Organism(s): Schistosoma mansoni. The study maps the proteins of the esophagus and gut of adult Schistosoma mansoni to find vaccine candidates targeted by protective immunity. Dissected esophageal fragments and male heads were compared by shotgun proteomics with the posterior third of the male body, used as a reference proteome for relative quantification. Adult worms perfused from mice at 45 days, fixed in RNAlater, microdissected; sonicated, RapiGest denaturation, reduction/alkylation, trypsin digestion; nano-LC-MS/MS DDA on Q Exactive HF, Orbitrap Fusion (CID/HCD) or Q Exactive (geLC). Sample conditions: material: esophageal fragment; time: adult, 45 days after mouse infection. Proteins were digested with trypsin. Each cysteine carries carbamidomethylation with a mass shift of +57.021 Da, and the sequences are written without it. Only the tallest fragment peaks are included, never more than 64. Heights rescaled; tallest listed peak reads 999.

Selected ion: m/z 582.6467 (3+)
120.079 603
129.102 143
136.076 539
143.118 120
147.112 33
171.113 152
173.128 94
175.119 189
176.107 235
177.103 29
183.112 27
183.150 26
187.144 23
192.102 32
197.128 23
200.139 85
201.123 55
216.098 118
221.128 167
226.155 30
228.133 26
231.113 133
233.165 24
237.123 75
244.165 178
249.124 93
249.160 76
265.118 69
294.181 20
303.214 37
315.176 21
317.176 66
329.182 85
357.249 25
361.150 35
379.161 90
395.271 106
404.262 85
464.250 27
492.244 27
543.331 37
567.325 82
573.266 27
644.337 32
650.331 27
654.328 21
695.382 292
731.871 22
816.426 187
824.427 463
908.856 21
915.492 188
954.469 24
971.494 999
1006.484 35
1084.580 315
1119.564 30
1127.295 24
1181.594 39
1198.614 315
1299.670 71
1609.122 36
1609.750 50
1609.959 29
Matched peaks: 120.079 imm. F | 136.076 imm. Y | 143.118 a2 | 171.113 b2 | 175.119 y1 | 200.139 internal NL-CO | 216.098 internal TN | 228.133 internal NL | 237.123 internal YT-CO | 265.118 internal YT | 303.214 y2 | 329.182 internal TNL | 361.150 internal YTN-H2O | 379.161 internal YTN | 404.262 y3 | 492.244 internal IYTN | 567.325 y4 | 644.337 b6-H2O | 695.382 y5 | 731.871 y11 2+ | 824.427 y6 | 954.469 y7-NH3 | 971.494 y7 | 1084.580 y8 | 1181.594 y9-NH3 | 1198.614 y9 | 1299.670 y10
Rank 1: LGIYTNLFEQYTKR
Conf.: confident
Modifications: none
Chemical formula: C81H124N20O23
Precursor error: +2.0 ppm
Explained intensity: 68%
Cleavages seen: 12 of 13
From protein: Mitochondrial 2-oxoglutarate/malate carrier protein (G4V6B1)
Organism: Schistosoma mansoni